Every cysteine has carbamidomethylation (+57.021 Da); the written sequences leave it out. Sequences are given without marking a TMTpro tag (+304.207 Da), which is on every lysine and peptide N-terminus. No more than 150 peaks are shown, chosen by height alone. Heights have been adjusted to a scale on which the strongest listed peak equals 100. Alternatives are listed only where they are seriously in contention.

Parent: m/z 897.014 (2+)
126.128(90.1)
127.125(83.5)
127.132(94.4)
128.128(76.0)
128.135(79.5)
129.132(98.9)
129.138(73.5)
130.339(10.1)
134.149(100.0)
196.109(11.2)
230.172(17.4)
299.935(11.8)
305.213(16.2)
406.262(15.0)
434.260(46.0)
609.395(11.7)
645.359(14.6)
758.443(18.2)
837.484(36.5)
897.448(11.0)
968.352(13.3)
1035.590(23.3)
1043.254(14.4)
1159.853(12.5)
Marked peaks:
mz,ion
126.128,reporter
127.125,reporter
127.132,reporter
128.128,reporter
128.135,reporter
129.132,reporter
129.138,reporter
134.149,reporter
406.262,a1+
434.260,b1+
609.395,y3+
645.359,b3+
758.443,b4+
837.484,y5+
1035.590,y7+
Matches:
1) EPNLPTPMTGK [99%]
PTMs: only the fixed ones
Backbone bonds with an ion: 5 of 10
Protein's organism: Mus musculus
Order not fixed by the main ion series: P2-N3, P5-T6, P7-M8, T9-K11

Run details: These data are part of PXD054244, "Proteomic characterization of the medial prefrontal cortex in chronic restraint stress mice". Source organism: Mus musculus. Recorded for this sample: material: medial prefrontal cortex. Protein cleavage by trypsin. Data were collected on Orbitrap Fusion Lumos.